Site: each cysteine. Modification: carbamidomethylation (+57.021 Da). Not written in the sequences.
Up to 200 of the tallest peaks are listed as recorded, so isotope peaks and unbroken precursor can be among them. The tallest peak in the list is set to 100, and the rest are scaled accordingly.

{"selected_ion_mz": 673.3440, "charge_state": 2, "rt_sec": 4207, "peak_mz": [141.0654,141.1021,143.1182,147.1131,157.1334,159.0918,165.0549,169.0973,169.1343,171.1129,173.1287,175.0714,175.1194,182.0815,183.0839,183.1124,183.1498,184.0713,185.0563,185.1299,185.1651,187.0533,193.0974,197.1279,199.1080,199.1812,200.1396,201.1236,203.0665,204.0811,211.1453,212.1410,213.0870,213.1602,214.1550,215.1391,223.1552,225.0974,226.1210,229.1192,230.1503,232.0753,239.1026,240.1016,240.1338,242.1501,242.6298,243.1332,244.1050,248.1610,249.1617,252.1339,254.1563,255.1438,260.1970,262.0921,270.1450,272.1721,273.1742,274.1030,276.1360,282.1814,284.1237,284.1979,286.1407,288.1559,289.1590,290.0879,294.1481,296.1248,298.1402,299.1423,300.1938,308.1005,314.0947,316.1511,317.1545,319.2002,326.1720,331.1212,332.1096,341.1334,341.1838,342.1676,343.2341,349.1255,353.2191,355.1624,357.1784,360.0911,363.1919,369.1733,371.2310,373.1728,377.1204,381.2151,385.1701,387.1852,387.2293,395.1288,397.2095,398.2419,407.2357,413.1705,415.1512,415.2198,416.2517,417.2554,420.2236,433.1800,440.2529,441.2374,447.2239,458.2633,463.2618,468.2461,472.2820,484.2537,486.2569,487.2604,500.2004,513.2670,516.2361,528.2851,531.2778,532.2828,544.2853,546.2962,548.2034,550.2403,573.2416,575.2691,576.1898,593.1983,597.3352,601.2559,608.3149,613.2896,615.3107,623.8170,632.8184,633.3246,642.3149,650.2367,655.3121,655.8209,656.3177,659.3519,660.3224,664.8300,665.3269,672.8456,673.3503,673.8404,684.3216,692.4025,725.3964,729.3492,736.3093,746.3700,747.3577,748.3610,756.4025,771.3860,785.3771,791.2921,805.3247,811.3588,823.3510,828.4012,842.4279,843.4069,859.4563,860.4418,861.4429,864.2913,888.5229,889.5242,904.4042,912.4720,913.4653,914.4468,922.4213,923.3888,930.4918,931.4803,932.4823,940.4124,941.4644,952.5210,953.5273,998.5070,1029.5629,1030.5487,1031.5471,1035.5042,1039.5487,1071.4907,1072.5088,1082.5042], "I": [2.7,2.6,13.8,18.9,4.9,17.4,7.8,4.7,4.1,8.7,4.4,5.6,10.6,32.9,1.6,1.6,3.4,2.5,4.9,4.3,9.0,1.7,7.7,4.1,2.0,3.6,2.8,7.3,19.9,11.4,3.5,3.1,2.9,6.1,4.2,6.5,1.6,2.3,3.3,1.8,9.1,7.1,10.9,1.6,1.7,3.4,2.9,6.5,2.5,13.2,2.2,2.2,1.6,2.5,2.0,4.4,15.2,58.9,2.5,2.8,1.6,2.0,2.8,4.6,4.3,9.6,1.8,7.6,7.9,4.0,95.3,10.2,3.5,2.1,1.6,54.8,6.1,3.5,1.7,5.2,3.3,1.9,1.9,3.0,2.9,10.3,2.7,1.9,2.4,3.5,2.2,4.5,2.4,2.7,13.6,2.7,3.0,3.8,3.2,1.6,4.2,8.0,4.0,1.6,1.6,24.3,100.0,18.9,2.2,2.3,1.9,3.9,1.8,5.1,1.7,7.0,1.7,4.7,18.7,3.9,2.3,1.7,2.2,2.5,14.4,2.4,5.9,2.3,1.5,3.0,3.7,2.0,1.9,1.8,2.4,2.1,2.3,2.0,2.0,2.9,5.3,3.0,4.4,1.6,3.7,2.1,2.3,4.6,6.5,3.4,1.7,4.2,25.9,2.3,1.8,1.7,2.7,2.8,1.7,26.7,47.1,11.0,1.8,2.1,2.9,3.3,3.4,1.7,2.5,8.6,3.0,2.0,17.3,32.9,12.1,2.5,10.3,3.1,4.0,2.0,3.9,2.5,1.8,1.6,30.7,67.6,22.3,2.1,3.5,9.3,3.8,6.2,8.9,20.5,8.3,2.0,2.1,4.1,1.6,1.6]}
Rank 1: DSLVAISQ(deam)DPATK, very high, 99%
PTMs: deamidation on Q8
Molecular formula: C57H96N14O23
Theoretical neutral mass: 1344.6773 Da
Explained intensity: 57%
Backbone bonds with an ion: 11 of 12
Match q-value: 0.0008
Observed mass: 1344.673 Da
Stretches of unproven order: D1-S2
Assignments: internal PA-CO = 141.10 | internal VA-CO = 143.12 | y1+ = 147.11 | internal AI-CO = 157.13 | internal PA = 169.10 | internal VA = 171.11 | internal SL-CO = 173.13 | a2+ = 175.07 | internal SL-H2O = 183.11 | b2-H2O+ = 185.06 | internal AI = 185.13 | internal LV-CO = 185.17 | internal SL = 201.12 | b2+ = 203.07 | internal DP = 213.09 | internal LV = 213.16 | y2-H2O+ = 230.15 | y2+ = 248.16 | y2+ iso1 = 249.16 | internal PAT-H2O = 252.13 | internal PAT = 270.15 | internal SLV-H2O = 282.18 | internal DPA = 284.12 | internal LVA = 284.20 | a3+ = 288.16 | a3+ iso1 = 289.16 | b3-H2O+ = 298.14 | b3-H2O+ iso1 = 299.14 | internal SLV = 300.19 | b3+ = 316.15 | b3+ iso1 = 317.15 | y3+ = 319.20 | internal SQ(deam)D = 332.11 | internal SLVA = 371.23 | internal DPAT = 385.17 | b4-H2O+ = 397.21 | y4-H2O+ = 398.24 | internal Q(deam)DPA = 413.17 | b4+ = 415.22 | y4+ = 416.25 | y4+ iso1 = 417.26 | a5+ = 458.26 | b5-H2O+ = 468.25 | b5+ = 486.26 | b5+ iso1 = 487.26 | y5-H2O+ = 513.27 | y5+ = 531.28 | y5+ iso1 = 532.28 | y6-H2O+ = 642.31 | y6+ = 660.32 | precursor-NH3++ = 664.83 | precursor-NH3++ iso1 = 665.33 | precursor++ = 673.35 | y7-H2O+ = 729.35 | y7+ = 747.36 | y7+ iso1 = 748.36 | y8-H2O+ = 842.43 | y8-NH3+ = 843.41 | y8+ = 860.44 | y8+ iso1 = 861.44 | y9-H2O+ = 913.47 | y9-NH3+ = 914.45 | y9+ = 931.48 | y9+ iso1 = 932.48 | y10+ = 1030.55 | y10+ iso1 = 1031.55

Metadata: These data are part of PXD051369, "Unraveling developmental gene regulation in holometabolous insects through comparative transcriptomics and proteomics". The material is from Bombyx mori. Recorded for this sample: material: whole animal; time: egg, freshly laid (white); stage: egg. Proteins were proteolysed with trypsin. Measured on Orbitrap Exploris 480 (HCD).